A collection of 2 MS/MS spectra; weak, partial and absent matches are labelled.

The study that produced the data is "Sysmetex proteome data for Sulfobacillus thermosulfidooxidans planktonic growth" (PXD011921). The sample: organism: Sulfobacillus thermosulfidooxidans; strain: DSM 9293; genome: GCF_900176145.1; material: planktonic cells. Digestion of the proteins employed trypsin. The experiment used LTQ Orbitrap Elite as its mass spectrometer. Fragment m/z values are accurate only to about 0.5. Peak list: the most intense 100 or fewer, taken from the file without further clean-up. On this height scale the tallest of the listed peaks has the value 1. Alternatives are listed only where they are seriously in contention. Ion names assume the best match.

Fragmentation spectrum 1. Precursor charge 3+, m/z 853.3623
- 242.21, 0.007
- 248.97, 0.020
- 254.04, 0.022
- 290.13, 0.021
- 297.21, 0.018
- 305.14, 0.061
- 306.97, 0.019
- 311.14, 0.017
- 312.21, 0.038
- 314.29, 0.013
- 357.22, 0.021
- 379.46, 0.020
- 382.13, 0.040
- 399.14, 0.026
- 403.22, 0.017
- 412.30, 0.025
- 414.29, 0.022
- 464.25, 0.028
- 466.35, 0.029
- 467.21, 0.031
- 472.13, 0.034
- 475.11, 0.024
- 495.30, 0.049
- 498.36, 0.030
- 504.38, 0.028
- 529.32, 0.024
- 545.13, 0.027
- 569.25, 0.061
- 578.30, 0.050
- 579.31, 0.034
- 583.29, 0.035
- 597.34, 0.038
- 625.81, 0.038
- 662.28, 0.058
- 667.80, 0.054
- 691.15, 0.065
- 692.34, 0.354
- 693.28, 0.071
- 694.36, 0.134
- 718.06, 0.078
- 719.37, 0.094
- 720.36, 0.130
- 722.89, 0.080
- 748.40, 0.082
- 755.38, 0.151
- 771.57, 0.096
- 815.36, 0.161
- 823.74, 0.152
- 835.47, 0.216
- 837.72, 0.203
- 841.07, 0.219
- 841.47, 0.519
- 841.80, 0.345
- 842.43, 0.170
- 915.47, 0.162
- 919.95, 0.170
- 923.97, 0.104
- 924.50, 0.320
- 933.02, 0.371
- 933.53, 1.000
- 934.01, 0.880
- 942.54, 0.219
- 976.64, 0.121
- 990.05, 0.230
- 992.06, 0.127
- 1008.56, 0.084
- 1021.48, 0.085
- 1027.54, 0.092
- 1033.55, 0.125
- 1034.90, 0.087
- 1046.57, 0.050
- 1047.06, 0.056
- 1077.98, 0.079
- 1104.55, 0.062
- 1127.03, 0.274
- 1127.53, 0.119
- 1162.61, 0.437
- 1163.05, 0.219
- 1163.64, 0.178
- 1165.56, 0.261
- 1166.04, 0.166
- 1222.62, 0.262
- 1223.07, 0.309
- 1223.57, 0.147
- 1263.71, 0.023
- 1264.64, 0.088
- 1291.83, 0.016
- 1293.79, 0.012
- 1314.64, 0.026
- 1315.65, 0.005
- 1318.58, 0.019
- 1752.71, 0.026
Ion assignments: -
Interpretation: none found

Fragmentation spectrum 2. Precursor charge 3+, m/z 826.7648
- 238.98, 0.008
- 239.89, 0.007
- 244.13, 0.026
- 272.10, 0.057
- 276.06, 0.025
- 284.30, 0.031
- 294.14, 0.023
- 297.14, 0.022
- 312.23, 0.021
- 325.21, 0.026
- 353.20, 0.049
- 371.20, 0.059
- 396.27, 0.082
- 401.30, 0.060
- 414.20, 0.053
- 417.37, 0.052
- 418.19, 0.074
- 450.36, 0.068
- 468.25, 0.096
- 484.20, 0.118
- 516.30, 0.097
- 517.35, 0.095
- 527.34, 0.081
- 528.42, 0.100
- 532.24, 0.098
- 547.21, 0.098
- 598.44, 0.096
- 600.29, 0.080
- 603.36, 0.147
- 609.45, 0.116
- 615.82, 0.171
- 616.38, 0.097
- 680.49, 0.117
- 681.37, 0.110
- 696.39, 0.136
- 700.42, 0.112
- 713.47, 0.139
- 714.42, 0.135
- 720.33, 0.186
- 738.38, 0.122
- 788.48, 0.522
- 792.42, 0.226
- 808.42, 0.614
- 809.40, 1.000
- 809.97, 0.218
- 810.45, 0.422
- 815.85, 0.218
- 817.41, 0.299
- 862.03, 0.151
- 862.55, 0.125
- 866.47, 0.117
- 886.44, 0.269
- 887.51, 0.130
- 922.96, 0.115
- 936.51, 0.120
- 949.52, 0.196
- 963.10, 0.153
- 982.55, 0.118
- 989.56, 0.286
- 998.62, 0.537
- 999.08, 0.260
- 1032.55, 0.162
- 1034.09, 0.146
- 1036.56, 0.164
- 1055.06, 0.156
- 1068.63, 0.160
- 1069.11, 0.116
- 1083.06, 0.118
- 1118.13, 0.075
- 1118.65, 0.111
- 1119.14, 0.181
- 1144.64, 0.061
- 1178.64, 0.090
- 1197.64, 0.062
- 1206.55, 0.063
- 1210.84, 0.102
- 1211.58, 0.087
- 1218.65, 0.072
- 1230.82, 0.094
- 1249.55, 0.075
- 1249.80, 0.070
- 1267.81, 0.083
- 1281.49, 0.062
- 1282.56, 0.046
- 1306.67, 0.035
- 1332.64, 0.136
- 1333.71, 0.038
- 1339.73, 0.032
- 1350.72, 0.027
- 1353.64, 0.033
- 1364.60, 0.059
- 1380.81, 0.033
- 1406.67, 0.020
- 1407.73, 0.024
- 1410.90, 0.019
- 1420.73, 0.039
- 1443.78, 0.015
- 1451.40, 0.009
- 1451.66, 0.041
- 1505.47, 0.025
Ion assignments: -
Interpretation: no reliable match